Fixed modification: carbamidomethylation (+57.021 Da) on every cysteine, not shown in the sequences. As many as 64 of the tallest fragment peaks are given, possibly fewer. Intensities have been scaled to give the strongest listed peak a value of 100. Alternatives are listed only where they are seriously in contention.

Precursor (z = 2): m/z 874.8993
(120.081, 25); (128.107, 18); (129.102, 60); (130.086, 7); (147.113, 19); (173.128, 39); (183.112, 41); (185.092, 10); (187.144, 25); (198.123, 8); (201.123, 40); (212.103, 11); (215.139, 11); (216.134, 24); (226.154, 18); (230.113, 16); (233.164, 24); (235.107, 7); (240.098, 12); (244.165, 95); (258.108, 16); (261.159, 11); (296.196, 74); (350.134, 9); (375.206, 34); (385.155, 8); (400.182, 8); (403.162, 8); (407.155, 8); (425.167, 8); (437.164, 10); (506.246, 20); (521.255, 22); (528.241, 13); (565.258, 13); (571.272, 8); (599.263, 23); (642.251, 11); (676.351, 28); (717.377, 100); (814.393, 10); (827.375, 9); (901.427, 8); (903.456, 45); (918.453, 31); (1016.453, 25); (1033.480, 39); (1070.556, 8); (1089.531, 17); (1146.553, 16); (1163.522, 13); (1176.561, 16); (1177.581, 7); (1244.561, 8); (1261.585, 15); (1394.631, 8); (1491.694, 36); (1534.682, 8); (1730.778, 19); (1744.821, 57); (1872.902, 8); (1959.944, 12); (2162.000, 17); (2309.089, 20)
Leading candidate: QEPSMSWWPVSSAEK (confident, 99%)
Modified residues: none | Molecular formula: C78H113N19O25S | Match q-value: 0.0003 | Neutral mass: 1747.784 Da
Peaks accounted for: 717.377 (y7) | 129.102 (y1-H2O) | 903.456 (y8) | 1491.694 (y13) | 521.255 (y5) | 147.113 (y1) | 1089.531 (y9) | 230.113 (a2) | 1176.561 (y10) | 258.108 (b2) | 240.098 (b2-H2O) | 642.251 (b6-H2O) | 425.167 (b4-NH3) | 1394.631 (y12) | 403.162 (internal-PSMS) | 571.272 (internal-PVSSAE) | 130.086 (y1-NH3)
Probably co-isolated: VTLFSDSKPLGSEDIDNQGLMMPK/3 at m/z 874.77, with 201.123 (b2) | 244.165 (y2) | 375.206 (y3) | 506.246 (y4) | 676.351 (y6) | 918.453 (y8) | 1033.480 (y9) | 1261.585 (y11) | 1534.682 (y14) | 1744.821 (y16) | 1959.944 (y18) | 2162.000 (y20)

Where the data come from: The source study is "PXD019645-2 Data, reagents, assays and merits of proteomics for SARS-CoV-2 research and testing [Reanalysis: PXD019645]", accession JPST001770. The peptides come from proteins digested with trypsin. Instrument | Orbitrap Fusion Lumos.